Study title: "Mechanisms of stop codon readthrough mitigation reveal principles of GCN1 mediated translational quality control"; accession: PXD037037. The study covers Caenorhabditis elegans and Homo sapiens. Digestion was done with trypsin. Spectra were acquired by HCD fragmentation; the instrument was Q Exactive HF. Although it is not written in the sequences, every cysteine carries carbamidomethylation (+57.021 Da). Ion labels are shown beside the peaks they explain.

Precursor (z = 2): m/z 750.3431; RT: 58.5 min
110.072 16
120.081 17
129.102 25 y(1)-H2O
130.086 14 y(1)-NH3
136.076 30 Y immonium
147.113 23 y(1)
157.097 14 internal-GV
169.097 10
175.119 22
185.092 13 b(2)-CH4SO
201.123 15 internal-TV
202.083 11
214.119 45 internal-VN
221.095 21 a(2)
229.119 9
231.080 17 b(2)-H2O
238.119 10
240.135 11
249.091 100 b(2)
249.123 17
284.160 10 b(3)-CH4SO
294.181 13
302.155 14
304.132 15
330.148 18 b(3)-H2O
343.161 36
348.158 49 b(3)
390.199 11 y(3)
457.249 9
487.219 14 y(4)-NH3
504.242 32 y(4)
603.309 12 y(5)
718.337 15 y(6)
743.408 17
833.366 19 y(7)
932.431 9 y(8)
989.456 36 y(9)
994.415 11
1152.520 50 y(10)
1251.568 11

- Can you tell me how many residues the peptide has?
  Residues: 13.

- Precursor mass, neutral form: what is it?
  1498.672 Da, i.e. (m/z − 1.00728) × 2.

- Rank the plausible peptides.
  M[Oxidation]TVYGVDDVNQDK [0.99]

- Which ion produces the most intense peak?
  The ion observed at m/z 249.091 is b(2). It represents the first 2 residues (MT), charge 1+.